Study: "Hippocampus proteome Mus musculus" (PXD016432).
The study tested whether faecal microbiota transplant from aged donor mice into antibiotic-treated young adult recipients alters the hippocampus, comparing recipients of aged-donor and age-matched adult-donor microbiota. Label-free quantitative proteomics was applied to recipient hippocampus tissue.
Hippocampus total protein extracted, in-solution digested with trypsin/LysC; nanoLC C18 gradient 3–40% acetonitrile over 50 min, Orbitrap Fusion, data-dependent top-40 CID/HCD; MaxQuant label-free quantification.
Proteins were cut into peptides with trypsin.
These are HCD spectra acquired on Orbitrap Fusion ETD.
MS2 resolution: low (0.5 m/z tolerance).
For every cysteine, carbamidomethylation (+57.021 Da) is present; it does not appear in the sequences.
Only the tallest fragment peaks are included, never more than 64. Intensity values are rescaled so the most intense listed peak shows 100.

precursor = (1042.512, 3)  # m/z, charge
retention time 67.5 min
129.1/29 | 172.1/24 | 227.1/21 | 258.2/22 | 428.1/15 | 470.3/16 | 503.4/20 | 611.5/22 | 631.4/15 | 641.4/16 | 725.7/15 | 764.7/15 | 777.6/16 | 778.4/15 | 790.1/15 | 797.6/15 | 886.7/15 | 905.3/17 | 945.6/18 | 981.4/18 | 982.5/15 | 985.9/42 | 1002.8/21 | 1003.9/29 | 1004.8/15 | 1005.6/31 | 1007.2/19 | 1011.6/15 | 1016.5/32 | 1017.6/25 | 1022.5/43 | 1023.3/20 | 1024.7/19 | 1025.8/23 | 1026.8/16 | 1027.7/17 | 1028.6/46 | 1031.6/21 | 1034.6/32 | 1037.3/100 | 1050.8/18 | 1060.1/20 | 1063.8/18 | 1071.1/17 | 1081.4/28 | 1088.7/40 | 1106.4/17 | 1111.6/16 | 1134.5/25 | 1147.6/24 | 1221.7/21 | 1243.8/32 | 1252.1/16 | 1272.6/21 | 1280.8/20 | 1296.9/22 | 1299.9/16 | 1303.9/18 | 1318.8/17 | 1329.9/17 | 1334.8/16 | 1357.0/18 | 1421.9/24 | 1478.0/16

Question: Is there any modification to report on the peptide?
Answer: Yes. Mods: carbamylation on the N-terminus.

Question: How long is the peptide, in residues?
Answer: A total of 25 residues.

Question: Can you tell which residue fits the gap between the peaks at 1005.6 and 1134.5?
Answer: Spacing 128.9 -> glutamate (E), residue mass 129.0.

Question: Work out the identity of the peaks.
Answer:
mz,ion
777.6,y6
1005.6,y8 +DI
503.4,y8^2
1134.5,y9 +E
1221.7,y10 +S
611.5,y10^2
1334.8,y11 +I
725.7,y12^2 +D
790.1,y13^2 +E
905.3,y15^2 +DD
1050.8,y17^2 +KY
1299.9,y21^2
1357.0,y22^2 +N
1478.0,y24^2 +LE
172.1,b1 +[Carbamyl]-Q
641.4,b5
129.1,y1-18
258.2,y2-18
631.4,y5-18
1303.9,b21-18^2

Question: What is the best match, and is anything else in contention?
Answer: [Carbamyl]-QLENLEQQKYDDEDISEDIKFLLEK, 90%

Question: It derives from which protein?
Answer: V-type proton ATPase subunit H (Atp6v1h, Q8BVE3), residues 317 to 341.

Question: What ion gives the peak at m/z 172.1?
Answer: m/z 172.1 is b1: the first residue (Q), charge 1+.

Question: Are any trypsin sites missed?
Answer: Yes: after K9 and K20 (2 in all).